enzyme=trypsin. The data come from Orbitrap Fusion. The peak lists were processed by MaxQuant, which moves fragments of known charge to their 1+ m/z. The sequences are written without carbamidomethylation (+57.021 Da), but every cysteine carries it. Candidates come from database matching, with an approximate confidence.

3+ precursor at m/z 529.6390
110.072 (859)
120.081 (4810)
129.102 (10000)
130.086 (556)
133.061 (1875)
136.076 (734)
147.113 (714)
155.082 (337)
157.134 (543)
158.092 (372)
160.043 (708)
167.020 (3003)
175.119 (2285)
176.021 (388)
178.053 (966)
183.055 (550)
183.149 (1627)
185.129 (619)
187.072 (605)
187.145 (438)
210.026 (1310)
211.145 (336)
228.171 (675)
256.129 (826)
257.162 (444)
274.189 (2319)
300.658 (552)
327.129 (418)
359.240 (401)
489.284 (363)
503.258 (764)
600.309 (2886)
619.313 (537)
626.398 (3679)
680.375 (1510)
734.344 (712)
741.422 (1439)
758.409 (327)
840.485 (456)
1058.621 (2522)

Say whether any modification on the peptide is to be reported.
Negative.

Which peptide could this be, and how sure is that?
  KVPLGDHVDPAVIAR - firm, 99%

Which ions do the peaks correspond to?
175.119 y1 +R, 359.240 y3 +IA, 626.398 y6 +PAV, 741.422 y7 +D, 840.485 y8 +V, 489.284 y9++ +H, 680.375 y13++, 228.171 b2 +KV, 158.092 y1-NH3, 211.145 b2-NH3, 110.072 H immonium

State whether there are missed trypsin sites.
Cleavage did not occur after K1; the total is 1.

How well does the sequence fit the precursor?
Taking 529.6386 as the calculated m/z, the error equals +0.7 ppm.

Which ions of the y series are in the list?
y1, y3, y6, y7, y8, y9 and y13.